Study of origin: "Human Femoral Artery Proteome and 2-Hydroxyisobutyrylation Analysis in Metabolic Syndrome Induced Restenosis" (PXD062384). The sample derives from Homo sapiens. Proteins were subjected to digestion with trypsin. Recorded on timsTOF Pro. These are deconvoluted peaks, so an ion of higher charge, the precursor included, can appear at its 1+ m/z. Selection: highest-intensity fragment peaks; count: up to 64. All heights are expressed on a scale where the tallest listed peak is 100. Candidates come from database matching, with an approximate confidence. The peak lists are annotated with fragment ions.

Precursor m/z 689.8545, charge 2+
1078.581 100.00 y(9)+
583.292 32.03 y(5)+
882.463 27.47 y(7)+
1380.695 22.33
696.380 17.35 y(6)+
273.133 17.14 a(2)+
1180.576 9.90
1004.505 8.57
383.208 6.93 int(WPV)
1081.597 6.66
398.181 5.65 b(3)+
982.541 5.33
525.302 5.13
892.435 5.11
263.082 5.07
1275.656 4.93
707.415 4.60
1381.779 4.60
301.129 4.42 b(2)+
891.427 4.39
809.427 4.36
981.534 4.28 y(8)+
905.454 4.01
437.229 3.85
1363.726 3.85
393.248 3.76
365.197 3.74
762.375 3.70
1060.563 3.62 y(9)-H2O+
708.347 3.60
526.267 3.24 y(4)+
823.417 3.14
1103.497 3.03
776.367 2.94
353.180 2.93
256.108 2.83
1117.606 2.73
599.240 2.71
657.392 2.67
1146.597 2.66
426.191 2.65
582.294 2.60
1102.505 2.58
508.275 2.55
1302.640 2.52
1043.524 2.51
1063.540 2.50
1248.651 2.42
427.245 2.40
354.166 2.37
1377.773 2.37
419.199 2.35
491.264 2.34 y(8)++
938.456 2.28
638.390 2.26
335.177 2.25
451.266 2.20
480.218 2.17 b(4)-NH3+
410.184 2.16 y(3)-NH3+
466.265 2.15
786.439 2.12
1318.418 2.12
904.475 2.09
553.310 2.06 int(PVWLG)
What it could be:
#1 NWPVWLGVHDR (99%)
Modified residues: none
Calculated monoisotopic mass: 1377.6942 Da
Precursor mass error: +0.2 ppm
Intensity explained: 55%
Bond coverage: 6 of 10
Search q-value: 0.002
Precursor neutral mass: 1377.694 Da
Termini: one end was not made by the enzyme
Residues whose order the peaks leave open: N1-W2, V8-R11